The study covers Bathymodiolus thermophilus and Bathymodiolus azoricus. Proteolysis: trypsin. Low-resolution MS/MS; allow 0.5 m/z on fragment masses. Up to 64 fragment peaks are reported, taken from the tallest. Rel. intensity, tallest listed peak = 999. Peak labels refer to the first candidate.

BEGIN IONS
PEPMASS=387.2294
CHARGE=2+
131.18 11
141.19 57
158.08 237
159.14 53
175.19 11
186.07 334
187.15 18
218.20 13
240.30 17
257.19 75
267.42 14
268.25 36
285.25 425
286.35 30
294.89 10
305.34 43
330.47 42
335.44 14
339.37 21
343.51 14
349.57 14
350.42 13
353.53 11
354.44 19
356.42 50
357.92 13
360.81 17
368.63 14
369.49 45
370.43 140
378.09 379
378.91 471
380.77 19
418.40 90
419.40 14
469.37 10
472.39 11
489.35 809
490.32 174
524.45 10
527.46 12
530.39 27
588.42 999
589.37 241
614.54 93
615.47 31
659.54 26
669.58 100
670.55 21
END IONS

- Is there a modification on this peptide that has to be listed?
  No, none to report.

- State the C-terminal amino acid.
  K = lysine.

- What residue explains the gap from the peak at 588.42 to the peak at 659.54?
  Taking the difference yields 71.12, in agreement with alanine (A), residue mass 71.04.

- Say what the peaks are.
  a2 (158.08), b2 (186.07), a3 (257.19), b3-NH3 (268.25), b3 (285.25), y3 (305.34), y7^2 (330.47), b4-NH3 (339.37), b4 (356.42), prec-H2O^2 (378.09), y4 (418.40), y4 iso1 (419.40), y5 (489.35), y5 iso1 (490.32), y6 (588.42), y6 iso1 (589.37), y7 (659.54)

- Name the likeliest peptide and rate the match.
  NAVALSAK - confident